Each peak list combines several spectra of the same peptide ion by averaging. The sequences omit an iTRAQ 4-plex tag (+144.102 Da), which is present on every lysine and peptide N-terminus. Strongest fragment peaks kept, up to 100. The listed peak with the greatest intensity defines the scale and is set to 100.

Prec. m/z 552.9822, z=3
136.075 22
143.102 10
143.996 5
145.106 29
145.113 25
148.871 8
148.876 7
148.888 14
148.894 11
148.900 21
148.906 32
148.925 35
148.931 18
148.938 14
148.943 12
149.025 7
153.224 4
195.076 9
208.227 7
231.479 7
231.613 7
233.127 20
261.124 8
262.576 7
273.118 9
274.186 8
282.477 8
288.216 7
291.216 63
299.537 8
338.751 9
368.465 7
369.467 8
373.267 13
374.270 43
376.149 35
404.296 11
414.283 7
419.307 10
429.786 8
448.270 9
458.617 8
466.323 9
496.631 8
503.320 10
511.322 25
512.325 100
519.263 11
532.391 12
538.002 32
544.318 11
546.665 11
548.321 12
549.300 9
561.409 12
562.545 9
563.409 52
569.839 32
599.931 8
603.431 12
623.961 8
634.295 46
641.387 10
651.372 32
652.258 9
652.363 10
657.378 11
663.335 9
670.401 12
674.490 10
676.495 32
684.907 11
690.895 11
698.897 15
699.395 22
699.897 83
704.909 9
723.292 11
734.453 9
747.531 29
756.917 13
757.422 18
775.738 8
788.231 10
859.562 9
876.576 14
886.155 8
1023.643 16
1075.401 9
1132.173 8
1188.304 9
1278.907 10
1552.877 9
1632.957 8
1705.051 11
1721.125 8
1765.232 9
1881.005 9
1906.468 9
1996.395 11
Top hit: NPYDFEAIKK (99%)
Modifications: only the fixed ones
Bond coverage: 9 of 9
Species: Plasmodium falciparum
Fragment matches: immonium Y at 136.075, whole tag at 145.106, y1-NH3 at 274.186, y1 at 291.216, y3++ at 338.751, y4++ at 374.270, int(PYD) at 376.149, y5-H2O++ at 429.786, y6-H2O++ at 503.320, y6++ at 512.325, b3 at 519.263, y2 at 563.409, y7++ at 569.839, b4 at 634.295, y8++ at 651.372, int(PYDFE) at 652.258, y3 at 676.495, y9-H2O++ at 690.895, y9++ at 699.897, int(PYDFEA) at 723.292, y4 at 747.531, y5 at 876.576, y6 at 1023.643

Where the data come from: Organism(s): Plasmodium falciparum. Fragmented by HCD.